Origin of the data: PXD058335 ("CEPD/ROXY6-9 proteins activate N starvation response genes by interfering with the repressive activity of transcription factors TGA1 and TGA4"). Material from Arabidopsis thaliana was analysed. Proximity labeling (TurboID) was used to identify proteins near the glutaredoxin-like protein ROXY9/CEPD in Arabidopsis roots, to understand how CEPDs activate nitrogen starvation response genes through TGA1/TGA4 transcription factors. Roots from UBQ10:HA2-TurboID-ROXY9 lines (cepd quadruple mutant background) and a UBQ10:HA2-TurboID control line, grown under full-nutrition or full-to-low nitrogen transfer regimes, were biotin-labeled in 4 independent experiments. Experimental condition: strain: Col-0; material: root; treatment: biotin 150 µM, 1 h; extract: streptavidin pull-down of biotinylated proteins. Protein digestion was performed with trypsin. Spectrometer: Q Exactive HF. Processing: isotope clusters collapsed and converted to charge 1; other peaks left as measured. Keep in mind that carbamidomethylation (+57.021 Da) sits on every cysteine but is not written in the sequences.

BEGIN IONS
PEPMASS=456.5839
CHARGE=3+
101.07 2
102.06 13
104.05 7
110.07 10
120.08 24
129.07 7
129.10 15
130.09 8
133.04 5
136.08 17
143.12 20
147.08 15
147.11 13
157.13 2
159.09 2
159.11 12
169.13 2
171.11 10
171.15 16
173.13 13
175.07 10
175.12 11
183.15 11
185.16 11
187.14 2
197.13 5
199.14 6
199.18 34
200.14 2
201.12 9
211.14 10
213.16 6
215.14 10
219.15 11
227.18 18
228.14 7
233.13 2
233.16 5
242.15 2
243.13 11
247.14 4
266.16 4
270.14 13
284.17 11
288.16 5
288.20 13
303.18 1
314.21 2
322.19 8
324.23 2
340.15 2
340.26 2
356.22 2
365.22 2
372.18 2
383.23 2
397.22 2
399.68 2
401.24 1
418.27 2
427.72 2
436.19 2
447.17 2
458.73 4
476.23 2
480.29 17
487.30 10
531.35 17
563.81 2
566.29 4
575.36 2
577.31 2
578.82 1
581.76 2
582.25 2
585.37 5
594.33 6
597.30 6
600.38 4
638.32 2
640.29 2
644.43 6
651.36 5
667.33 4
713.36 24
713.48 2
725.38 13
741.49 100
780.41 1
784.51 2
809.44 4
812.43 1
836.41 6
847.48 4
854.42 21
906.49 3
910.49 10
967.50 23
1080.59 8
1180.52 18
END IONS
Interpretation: SSLLLEMNPVHK (99%)
Modified residues: none; Chemical formula: C60H102N16O18S; Error: +1.5 ppm; Share of listed intensity explained: 28%; Backbone bonds with an ion: 9 of 11; Protein: Glutathione S-transferase U24 (GSTU24, Q9SHH6); Location: 41-52
Fragment assignments:
147.11,y1
284.17,y2
480.29,y4
594.33,y5
725.38,y6
854.42,y7
427.72,y7²⁺
967.50,y8
1080.59,y9
175.07,b2
288.16,b3
401.24,b4
129.10,y1-H2O
130.09,y1-NH3
266.16,y2-H2O
577.31,y5-NH3
836.41,y7-H2O
270.14,b3-H2O
147.08,a2
314.21,internal SLL
356.22,internal LLE
102.06,imm E
104.05,imm M
110.07,imm H